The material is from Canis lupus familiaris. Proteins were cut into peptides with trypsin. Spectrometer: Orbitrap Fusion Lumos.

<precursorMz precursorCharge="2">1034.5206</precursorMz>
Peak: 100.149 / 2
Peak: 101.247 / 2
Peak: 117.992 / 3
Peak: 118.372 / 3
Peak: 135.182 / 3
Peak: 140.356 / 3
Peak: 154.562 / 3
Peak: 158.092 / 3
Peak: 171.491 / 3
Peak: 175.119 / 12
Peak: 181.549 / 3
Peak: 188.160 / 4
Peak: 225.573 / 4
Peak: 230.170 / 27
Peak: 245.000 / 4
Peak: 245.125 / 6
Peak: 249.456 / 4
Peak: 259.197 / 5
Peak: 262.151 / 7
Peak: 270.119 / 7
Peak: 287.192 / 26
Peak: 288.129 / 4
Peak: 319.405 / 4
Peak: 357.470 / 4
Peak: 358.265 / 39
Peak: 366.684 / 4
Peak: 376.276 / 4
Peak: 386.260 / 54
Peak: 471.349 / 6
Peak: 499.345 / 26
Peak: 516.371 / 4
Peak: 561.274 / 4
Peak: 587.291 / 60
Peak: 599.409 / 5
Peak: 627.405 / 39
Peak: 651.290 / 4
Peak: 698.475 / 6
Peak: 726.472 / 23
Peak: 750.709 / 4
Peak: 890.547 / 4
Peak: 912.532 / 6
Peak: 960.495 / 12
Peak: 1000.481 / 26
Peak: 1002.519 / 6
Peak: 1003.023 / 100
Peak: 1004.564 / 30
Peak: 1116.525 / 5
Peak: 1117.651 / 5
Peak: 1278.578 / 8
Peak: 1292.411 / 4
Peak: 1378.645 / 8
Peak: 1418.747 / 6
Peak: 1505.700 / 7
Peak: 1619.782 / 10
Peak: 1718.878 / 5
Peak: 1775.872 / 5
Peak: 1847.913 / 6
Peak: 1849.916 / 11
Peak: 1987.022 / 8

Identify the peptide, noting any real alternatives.
[TMT6plex]-GVIQVYDLGQDGQGM[Oxidation]SR
Posterior probability: 0.99

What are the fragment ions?
* 175.119 = y1
* 262.151 = y2
* 651.290 = y6
* 287.192 = b1
* 386.260 = b2
* 499.345 = b3
* 627.405 = b4
* 726.472 = b5
* 1004.564 = b7
* 1117.651 = b8
* 158.092 = y1-NH3
* 245.125 = y2-NH3
* 587.291 = y6-CH4SO
* 1000.481 = y10-CH4SO
* 1278.578 = y12-CH4SO
* 1505.700 = y14-CH4SO
* 259.197 = a1
* 358.265 = a2
* 471.349 = a3
* 599.409 = a4
* 698.475 = a5
* 1002.519 = precursor-CH4SO++
* 230.170 = tag ion